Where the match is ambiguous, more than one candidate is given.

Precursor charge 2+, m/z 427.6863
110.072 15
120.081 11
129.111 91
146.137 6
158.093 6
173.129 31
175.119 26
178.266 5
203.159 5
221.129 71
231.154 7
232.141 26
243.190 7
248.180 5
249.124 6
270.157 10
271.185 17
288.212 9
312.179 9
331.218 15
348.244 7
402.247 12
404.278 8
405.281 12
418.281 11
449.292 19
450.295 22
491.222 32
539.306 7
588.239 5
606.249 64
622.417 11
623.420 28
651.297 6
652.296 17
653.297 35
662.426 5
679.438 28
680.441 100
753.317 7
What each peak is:
y1 +R 175.119
y2 +G 232.141
y5 +SGD 491.222
y6 +D 606.249
y7 +F 753.317
b2 +TF 249.124
y1-NH3 158.093
y6-H2O 588.239
a2 221.129
immonium F 120.081
Putative peptide: TFDSGDGR 99%
Modified residues: none
Error: +1.7 ppm
Intensity explained: 31%
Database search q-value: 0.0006
Taxon: Rhizobium etli
Measured neutral mass: 853.358 Da
Stretches of unproven order: S4-D6

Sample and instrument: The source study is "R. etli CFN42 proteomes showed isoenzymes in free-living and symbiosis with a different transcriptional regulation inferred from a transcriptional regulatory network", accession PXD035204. Taxon: Rhizobium etli CFN 42. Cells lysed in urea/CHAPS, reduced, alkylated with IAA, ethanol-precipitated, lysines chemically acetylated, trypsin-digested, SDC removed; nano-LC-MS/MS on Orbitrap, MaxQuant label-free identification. Proteins were digested with trypsin. Fragmentation by HCD; spectra measured on LTQ.